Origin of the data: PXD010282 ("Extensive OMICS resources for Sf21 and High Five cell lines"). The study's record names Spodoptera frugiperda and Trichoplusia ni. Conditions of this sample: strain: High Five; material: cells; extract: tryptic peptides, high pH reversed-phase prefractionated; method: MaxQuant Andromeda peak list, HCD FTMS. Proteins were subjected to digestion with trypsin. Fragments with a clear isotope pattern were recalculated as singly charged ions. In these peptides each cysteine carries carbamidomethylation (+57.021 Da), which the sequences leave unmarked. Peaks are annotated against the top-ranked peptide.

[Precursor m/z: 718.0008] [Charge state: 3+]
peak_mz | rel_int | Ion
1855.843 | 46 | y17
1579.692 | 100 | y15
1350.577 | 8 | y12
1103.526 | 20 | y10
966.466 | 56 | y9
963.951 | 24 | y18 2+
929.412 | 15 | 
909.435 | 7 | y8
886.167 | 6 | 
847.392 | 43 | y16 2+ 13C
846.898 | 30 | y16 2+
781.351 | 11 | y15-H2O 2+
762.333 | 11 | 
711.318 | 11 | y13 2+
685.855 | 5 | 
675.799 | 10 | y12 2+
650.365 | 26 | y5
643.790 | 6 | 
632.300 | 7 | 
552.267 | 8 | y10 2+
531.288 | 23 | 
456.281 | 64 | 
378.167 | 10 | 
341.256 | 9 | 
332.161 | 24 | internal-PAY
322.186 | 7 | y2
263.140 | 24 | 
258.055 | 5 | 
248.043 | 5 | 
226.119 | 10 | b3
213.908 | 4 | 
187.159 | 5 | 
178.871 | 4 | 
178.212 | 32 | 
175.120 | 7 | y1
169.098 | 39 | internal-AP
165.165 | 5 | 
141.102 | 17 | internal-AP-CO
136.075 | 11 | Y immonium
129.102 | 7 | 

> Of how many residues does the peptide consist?
Residues: 21.

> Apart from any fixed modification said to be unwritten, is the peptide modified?
Yes, the following: deamidation on N16.

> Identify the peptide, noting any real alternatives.
  GAPAYIGTASCHGSGN[Deamidated]SQLFR 0.95

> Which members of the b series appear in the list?
b3.